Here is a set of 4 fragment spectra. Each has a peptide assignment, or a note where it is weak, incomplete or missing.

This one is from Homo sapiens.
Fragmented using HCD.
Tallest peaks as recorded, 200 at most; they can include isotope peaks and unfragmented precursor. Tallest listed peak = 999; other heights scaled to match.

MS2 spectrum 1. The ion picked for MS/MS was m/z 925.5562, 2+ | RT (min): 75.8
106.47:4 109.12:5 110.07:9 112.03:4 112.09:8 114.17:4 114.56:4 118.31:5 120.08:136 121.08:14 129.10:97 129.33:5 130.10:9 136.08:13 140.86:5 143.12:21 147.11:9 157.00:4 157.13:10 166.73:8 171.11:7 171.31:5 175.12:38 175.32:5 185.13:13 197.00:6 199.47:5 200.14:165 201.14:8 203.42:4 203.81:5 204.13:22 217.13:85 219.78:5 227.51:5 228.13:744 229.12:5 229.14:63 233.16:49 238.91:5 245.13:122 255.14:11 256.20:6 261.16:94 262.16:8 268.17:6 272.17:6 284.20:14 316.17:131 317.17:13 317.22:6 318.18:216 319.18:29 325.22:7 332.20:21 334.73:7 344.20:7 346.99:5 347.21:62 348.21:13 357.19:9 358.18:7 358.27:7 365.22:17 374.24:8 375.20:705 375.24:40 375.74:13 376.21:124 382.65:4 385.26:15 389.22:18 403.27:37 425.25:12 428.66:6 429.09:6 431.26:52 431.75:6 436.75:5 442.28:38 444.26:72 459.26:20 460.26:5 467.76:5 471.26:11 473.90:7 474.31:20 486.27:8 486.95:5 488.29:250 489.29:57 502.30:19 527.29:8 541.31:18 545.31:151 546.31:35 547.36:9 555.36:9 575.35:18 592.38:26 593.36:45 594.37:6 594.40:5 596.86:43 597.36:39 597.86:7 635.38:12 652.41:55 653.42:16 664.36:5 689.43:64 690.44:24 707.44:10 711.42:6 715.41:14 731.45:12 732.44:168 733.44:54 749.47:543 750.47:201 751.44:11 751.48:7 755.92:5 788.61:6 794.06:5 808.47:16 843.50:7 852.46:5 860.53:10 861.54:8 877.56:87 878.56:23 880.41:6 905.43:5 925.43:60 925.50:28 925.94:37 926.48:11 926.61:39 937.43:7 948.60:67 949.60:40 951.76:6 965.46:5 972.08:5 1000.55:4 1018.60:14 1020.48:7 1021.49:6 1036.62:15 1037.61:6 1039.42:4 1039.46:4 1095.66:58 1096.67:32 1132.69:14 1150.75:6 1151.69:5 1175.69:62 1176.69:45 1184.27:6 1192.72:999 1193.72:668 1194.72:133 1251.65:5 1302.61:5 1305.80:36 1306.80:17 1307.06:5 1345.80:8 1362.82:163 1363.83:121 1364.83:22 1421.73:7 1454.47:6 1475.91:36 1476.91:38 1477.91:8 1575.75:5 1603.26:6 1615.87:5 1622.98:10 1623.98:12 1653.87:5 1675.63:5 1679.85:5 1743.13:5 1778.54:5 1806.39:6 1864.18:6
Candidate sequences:
#1 [Carbamyl]-AIFLGIPFAKPPLGPLR: 99%
Protein match: Liver carboxylesterase 1 (CES1, P23141) | Observed mass: 1849.098 Da | Residues the ladder does not order: A1-I2, P15-L16
Peak annotations:
175.12  y1
385.26  y3
442.28  y4
555.36  y5
652.41  y6
749.47  y7
877.56  y8
948.60  y9
1095.66  y10
1192.72  y11
596.86  y11(2+)
1305.80  y12
1362.82  y13
1475.91  y14
1622.98  y15
228.13  b2
375.20  b3
488.29  b4
545.31  b5
425.25  y4-NH3
635.38  y6-NH3
732.44  y7-NH3
860.53  y8-NH3
1175.69  y11-NH3
1345.80  y13-NH3
357.19  b3-H2O
527.29  b5-H2O
200.14  a2
347.21  a3
143.12  int. LG-CO
171.11  int. LG
217.13  int. PF-CO
233.16  int. IF-CO
245.13  int. PF
261.16  int. IF
268.17  int. GIP
284.20  int. LGI
316.17  int. PFA
318.18  int. FLG
365.22  int. PPLG
374.24  int. IFL
431.26  int. IFLG
444.26  int. PFAK
541.31  int. PFAKP
575.35  int. PPLGPL
112.09  imm R-NH3
120.08  imm F
121.08  imm F iso1
201.14  a2 iso1
229.14  b2 iso1
262.16  int. IF iso1
317.17  int. PFA iso1
319.18  int. FLG iso1
348.21  a3 iso1
376.21  b3 iso1
489.29  b4 iso1
546.31  b5 iso1
597.36  y11(2+) iso1
597.86  y11(2+) iso2
653.42  y6 iso1
733.44  y7-NH3 iso1
750.47  y7 iso1
751.48  y7 iso2
861.54  y8-NH3 iso1
878.56  y8 iso1
949.60  y9 iso1
1096.67  y10 iso1
1176.69  y11-NH3 iso1
1193.72  y11 iso1
1194.72  y11 iso2
1306.80  y12 iso1
1363.83  y13 iso1
1364.83  y13 iso2
1476.91  y14 iso1
1477.91  y14 iso2
1623.98  y15 iso1

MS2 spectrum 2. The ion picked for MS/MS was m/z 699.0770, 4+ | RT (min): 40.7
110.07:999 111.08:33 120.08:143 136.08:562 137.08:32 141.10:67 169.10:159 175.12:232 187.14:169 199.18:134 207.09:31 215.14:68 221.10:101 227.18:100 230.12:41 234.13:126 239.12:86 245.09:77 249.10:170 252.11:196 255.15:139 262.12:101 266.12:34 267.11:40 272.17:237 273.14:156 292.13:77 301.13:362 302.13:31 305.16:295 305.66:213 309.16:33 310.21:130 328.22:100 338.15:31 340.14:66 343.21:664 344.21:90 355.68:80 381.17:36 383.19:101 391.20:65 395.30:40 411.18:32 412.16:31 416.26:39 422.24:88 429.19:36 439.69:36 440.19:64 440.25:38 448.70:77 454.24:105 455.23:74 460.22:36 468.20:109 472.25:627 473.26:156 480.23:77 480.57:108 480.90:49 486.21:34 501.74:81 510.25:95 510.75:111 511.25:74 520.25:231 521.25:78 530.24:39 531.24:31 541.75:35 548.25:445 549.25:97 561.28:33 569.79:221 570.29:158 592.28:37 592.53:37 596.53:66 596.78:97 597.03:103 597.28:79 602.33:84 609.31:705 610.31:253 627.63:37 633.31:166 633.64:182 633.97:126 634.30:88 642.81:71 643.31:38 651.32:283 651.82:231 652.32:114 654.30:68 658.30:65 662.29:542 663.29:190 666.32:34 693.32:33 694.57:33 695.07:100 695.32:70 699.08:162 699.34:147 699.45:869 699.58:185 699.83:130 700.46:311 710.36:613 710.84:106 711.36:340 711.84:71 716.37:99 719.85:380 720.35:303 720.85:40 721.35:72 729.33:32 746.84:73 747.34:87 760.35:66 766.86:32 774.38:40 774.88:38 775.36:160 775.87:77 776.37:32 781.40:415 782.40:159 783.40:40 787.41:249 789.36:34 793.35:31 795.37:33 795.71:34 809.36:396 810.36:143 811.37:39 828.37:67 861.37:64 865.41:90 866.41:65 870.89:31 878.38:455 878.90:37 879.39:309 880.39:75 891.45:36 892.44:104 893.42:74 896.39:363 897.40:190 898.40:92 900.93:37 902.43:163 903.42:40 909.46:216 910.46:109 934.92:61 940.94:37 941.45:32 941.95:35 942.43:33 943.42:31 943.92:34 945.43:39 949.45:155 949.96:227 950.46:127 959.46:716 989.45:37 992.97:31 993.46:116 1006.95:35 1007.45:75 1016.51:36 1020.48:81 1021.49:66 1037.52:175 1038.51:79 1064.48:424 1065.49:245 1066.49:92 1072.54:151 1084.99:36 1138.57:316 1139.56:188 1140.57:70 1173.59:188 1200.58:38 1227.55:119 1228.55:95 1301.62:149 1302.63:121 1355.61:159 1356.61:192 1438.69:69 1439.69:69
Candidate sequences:
#1 [Gln->pyro-Glu]-QDAIHNFSPAYQHYTQQATHEAPR: 99%
Protein match: Transmembrane protein 184A (TMEM184A, Q6ZMB5) | Observed mass: 2792.279 Da | Residues the ladder does not order: Q1-H5
Peak annotations:
175.12  y1
272.17  y2
343.21  y3
472.25  y4
609.31  y5
305.16  y5(2+)
710.36  y6
355.68  y6(2+)
781.40  y7
391.20  y7(2+)
909.46  y8
455.23  y8(2+)
1037.52  y9
1138.57  y10
569.79  y10(2+)
1301.62  y11
651.32  y11(2+)
1438.69  y12
719.85  y12(2+)
480.23  y12(3+)
865.41  y14(2+)
900.93  y15(2+)
949.45  y16(2+)
633.31  y16(3+)
992.97  y17(2+)
548.25  b5
662.29  b6
809.36  b7
896.39  b8
448.70  b8(2+)
1064.48  b10
1227.55  b11
1355.61  b12
746.84  b13(2+)
828.37  b14(2+)
878.90  b15(2+)
1006.95  b17(2+)
255.15  y2-NH3
454.24  y4-H2O
891.45  y8-H2O
892.44  y8-NH3
1020.48  y9-NH3
510.25  y9-H2O(2+)
510.75  y9-NH3(2+)
710.84  y12-H2O(2+)
775.36  y13-NH3(2+)
940.94  y16-NH3(2+)
530.24  b5-H2O
878.38  b8-H2O
439.69  b8-H2O(2+)
520.25  a5
634.30  a6
694.57  p-H2O(4+)
699.08  p(4+)
141.10  int. PA-CO
169.10  int. PA
221.10  int. TH-H2O
230.12  int. TQ
234.13  int. NF-CO
239.12  int. TH
249.10  int. HE-H2O
252.11  int. HN
262.12  int. NF
266.12  int. QH
267.11  int. HE
273.14  int. HY-CO
292.13  int. YQ
301.13  int. HY
338.15  int. HEA
429.19  int. YQH
460.22  int. PAYQ
486.21  int. HNFS
597.28  int. PAYQH
760.35  int. PAYQHY
110.07  imm H
120.08  imm F
136.08  imm Y
111.08  imm H iso1
137.08  imm Y iso1
302.13  int. HY iso1
305.66  y5(2+) iso1
344.21  y3 iso1
473.26  y4 iso1
480.57  y12(3+) iso1
521.25  a5 iso1
549.25  b5 iso1
570.29  y10(2+) iso1
610.31  y5 iso1
633.64  y16(3+) iso1
633.97  y16(3+) iso2
651.82  y11(2+) iso1
652.32  y11(2+) iso2
663.29  b6 iso1
711.36  y6 iso1
720.35  y12(2+) iso1
720.85  y12(2+) iso2
747.34  b13(2+) iso1
775.87  y13-NH3(2+) iso1
776.37  y13-NH3(2+) iso2
782.40  y7 iso1
783.40  y7 iso2
810.36  b7 iso1
879.39  b8-H2O iso1
880.39  b8-H2O iso2
897.40  b8 iso1
898.40  b8 iso2
910.46  y8 iso1
941.45  y16-NH3(2+) iso1
941.95  y16-NH3(2+) iso2
949.96  y16(2+) iso1
950.46  y16(2+) iso2
1007.45  b17(2+) iso1
1021.49  y9-NH3 iso1
1038.51  y9 iso1
1065.49  b10 iso1
1066.49  b10 iso2
1139.56  y10 iso1
1140.57  y10 iso2
1228.55  b11 iso1
1302.63  y11 iso1
1356.61  b12 iso1
1439.69  y12 iso1

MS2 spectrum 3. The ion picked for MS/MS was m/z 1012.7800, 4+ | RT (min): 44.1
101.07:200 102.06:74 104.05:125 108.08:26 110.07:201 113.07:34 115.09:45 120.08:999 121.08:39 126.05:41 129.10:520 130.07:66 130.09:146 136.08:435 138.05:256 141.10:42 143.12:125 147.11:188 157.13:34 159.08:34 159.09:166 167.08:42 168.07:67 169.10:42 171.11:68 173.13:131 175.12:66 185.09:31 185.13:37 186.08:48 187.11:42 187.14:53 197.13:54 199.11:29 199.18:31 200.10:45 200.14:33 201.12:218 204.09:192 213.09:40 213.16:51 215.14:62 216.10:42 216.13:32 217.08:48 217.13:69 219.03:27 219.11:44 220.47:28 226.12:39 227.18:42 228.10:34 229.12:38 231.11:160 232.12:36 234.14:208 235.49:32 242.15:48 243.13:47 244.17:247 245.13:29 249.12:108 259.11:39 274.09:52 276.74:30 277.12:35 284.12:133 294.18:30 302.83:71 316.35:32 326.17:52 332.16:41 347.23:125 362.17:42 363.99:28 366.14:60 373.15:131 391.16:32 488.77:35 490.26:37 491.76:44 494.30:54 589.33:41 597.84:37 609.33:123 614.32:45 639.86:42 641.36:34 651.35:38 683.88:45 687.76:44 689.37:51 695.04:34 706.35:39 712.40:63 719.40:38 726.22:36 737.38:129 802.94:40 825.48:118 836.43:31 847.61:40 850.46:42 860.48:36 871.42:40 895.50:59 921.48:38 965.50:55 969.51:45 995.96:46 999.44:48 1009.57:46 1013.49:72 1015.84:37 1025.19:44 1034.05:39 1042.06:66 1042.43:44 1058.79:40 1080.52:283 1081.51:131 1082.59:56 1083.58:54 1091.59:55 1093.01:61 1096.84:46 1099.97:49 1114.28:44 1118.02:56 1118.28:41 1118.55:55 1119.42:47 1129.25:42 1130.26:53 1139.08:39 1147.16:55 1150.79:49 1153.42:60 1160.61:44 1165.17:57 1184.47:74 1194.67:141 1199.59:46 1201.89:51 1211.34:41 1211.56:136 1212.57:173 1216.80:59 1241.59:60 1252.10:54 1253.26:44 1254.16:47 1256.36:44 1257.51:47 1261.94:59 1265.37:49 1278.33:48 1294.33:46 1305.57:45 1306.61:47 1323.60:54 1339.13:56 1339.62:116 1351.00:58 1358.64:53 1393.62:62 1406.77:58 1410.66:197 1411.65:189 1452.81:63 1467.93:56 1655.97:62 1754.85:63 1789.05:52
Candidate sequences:
#1 PAKLDQIESVITATSANTQLVLETLAQMDDLQDFLSK via the M+1 peak: 75%
#2 PAKLDQIESVITATSAN[Deamidated]TQLVLETLAQMDDLQDFLSK: 10%
Protein match: Inter-alpha-trypsin inhibitor heavy chain H2 (ITIH2, P19823) | Observed mass: 4047.091 Da (M+1 peak)
Peak annotations for the leading candidate:
147.11  y1
234.14  y2
347.23  y3
494.30  y4
609.33  y5
737.38  y6
850.46  y7
965.50  y8
1080.52  y9
1211.56  y10
1339.62  y11
1410.66  y12
169.10  b2
895.50  b8
491.76  b9(2+)
1194.67  b11
597.84  b11(2+)
683.88  b13(2+)
129.10  y1-H2O
130.09  y1-NH3
216.13  y2-H2O
1393.62  y12-NH3
197.13  b4-NH3(2+)
589.33  b11-NH3(2+)
639.86  b12-NH3(2+)
1082.59  b21-NH3(2+)
1254.16  b24-NH3(2+)
141.10  a2
391.16  int. QDF
101.07  imm Q
102.06  imm E
104.05  imm M
120.08  imm F
121.08  imm F iso1
1081.51  y9 iso1
1212.57  y10 iso1
1411.65  y12 iso1

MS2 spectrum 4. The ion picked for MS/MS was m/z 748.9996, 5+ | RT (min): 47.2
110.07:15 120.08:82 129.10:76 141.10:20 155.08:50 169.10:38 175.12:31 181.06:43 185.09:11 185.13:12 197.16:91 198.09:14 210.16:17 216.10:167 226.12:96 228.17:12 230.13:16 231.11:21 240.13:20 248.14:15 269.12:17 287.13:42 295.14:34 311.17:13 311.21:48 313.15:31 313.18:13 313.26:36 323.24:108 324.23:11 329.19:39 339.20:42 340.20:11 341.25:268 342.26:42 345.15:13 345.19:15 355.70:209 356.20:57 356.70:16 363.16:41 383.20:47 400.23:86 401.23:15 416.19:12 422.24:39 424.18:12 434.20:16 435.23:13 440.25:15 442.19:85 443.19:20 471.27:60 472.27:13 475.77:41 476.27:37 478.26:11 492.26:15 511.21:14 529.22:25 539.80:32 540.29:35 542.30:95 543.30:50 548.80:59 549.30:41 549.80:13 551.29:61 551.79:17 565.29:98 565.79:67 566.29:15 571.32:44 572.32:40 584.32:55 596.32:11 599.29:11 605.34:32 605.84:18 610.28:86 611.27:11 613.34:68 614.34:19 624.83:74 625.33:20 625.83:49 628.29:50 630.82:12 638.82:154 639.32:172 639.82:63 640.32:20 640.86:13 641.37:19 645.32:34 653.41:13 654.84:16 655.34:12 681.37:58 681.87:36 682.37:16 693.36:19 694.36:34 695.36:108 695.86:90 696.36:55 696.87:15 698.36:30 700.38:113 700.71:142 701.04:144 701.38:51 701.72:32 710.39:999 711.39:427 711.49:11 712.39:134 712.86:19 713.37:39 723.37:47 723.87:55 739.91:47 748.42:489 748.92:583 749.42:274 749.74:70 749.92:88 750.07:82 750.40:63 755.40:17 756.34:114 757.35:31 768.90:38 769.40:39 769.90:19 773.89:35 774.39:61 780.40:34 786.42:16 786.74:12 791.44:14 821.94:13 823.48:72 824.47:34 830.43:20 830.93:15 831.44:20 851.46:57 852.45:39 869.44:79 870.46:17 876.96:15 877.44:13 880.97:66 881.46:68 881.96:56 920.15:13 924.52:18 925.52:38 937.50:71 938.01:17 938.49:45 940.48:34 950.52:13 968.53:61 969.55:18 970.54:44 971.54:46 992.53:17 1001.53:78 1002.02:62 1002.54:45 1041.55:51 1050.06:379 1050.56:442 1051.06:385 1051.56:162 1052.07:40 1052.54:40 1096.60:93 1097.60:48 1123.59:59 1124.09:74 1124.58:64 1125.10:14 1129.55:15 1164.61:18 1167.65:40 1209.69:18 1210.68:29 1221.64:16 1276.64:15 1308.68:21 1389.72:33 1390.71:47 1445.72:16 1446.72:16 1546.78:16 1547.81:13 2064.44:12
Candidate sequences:
#1 KVIPSQESVQLASQFPGAITLTHSGGHFIPAAAPQR: 99%
Protein match: Esterase OVCA2 (OVCA2, Q8WZ82) | Observed mass: 3739.962 Da | Residues the ladder does not order: K1-V2, P4-Q6, E7-S8, S13-Q14, G17-A18, G26-H27, P34-Q35
Peak annotations:
175.12  y1
400.23  y3
471.27  y4
542.30  y5
613.34  y6
710.39  y7
355.70  y7(2+)
823.48  y8
970.54  y9
1164.61  y11
1221.64  y12
1308.68  y13
654.84  y13(2+)
1445.72  y14
723.37  y14(2+)
1546.78  y15
773.89  y15(2+)
830.43  y16(2+)
880.97  y17(2+)
937.50  y18(2+)
1001.53  y20(2+)
1050.06  y21(2+)
700.38  y21(3+)
1123.59  y22(2+)
228.17  b2
341.25  b3
653.41  b6
435.23  b8(2+)
968.53  b9
1096.60  b10
548.80  b10(2+)
1209.69  b11
605.34  b11(2+)
640.86  b12(2+)
821.94  b15(2+)
1041.55  b20(2+)
383.20  y3-NH3
596.32  y6-NH3
693.36  y7-NH3
992.53  y20-H2O(2+)
210.16  b2-H2O
323.24  b3-H2O
324.23  b3-NH3
851.46  b8-H2O
852.45  b8-NH3
950.52  b9-H2O
475.77  b9-H2O(2+)
539.80  b10-H2O(2+)
540.29  b10-NH3(2+)
739.91  b14-NH3(2+)
313.26  a3
141.10  int. PA-CO
155.08  int. PG
169.10  int. PA
185.09  int. PS
185.13  int. LA
198.09  int. SQ-H2O
216.10  int. SQ
226.12  int. PQ
240.13  int. PAA
269.12  int. ASQ-H2O
287.13  int. ASQ
295.14  int. PSQ-H2O
311.17  int. PAAA
313.15  int. PSQ
313.18  int. QLA
339.20  int. PGAI
363.16  int. SQF
434.20  int. ASQF
440.25  int. PGAIT
442.19  int. PSQE
628.29  int. PSQESV
110.07  imm H
120.08  imm F
342.26  b3 iso1
356.20  y7(2+) iso1
356.70  y7(2+) iso2
401.23  y3 iso1
443.19  int. PSQE iso1
472.27  y4 iso1
476.27  b9-H2O(2+) iso1
543.30  y5 iso1
549.30  b10(2+) iso1
549.80  b10(2+) iso2
605.84  b11(2+) iso1
614.34  y6 iso1
641.37  b12(2+) iso1
655.34  y13(2+) iso1
700.71  y21(3+) iso1
701.04  y21(3+) iso2
701.38  y21(3+) iso3
711.39  y7 iso1
712.39  y7 iso2
723.87  y14(2+) iso1
774.39  y15(2+) iso1
830.93  y16(2+) iso1
938.01  y18(2+) iso1
971.54  y9 iso1
1050.56  y21(2+) iso1
1051.06  y21(2+) iso2
1051.56  y21(2+) iso3
1097.60  b10 iso1
1124.09  y22(2+) iso1
1124.58  y22(2+) iso2
1446.72  y14 iso1